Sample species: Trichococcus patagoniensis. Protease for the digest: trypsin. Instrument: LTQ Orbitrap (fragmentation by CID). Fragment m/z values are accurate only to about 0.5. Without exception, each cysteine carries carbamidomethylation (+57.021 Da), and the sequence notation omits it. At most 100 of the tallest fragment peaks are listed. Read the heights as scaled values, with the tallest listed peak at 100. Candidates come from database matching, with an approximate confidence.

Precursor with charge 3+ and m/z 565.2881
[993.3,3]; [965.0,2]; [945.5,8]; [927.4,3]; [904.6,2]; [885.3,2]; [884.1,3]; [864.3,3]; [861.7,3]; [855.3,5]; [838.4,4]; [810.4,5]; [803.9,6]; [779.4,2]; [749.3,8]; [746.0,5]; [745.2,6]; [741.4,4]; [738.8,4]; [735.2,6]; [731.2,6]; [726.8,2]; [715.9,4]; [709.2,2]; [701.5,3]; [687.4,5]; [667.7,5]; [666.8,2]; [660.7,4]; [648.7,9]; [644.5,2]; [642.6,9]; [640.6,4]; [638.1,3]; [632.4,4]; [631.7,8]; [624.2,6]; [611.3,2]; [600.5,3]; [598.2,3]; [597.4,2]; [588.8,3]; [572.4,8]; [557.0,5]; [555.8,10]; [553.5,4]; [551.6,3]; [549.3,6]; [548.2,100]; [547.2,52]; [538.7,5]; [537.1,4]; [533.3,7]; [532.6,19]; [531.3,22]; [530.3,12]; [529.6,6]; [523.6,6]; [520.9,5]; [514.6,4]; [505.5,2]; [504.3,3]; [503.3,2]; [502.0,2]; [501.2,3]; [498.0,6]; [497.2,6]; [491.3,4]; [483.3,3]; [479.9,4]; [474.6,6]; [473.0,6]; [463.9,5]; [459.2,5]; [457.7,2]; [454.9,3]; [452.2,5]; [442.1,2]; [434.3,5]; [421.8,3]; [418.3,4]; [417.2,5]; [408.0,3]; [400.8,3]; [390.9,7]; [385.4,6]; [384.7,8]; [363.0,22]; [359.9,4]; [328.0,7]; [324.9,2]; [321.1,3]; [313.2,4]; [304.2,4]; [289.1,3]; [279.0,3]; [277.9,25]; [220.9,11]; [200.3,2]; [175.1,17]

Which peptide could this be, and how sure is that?
1. YGKLDATDEEVIAAAK: 90%

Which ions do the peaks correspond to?
175.1: b3++, 220.9: b2+, 572.4: y6+, 749.3: b7+, 945.5: y9+

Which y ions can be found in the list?
y6 and y9.

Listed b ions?
b2, b3 and b7.